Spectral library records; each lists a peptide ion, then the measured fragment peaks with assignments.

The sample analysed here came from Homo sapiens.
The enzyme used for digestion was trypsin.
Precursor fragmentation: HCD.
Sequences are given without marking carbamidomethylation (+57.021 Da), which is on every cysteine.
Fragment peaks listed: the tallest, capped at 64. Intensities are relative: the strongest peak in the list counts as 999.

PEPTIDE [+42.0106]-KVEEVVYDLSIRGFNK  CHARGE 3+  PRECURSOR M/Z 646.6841
120.0809 999 Imm-F
125.1069 121
126.0917 393
129.1027 307 y1-H2O
130.0871 175 y1-NH3
136.0760 811 Imm-Y
143.1177 164 a1
147.1130 188 y1
165.1023 252
171.1133 460 b1
175.1189 78
181.1333 143
201.1241 112 int(LS)
224.1764 77
229.1179 117 int(VE)
242.1869 155 a2
259.0912 217 int(EE)
261.1555 110 y2
270.1813 103 b2
276.1343 124
276.1573 79
279.0984 123 int(YD)
358.1625 330 int(VEE)
399.2250 85 b3
457.2303 119 int(VEEV)
467.7766 328 y8++
502.3369 105
525.2927 129 y9++
528.2667 147 b4
599.3441 78 a5
606.8210 254 y10++
610.3120 151 b5-NH3
616.3854 92
624.1126 79
627.0048 112
627.3347 465 b5
640.6843 81 precursor-H2O+++
641.0092 368 precursor-NH3+++
656.3600 178 y11++
703.4114 331
705.8945 157 y12++
709.3871 118 b6-NH3
726.4029 326 b6
734.4297 116 y6
761.9116 87 y13-NH3++
770.4164 108 y13++
789.0725 92
804.4406 133 y7-NH3
814.4520 90
821.4651 345 y7
826.4263 94 y14-NH3++
831.4653 185
834.9372 318 y14++
884.4731 156 y15++
896.9745 152
917.5177 105 y8-NH3
934.5494 188 y8
987.4673 75 b8-NH3
1004.4974 175 b8
1049.5780 476 y9
1212.6387 546 y10
1311.7129 161 y11
1312.7262 191 y11 iso1
1873.5536 85
Estimated probability: 0.99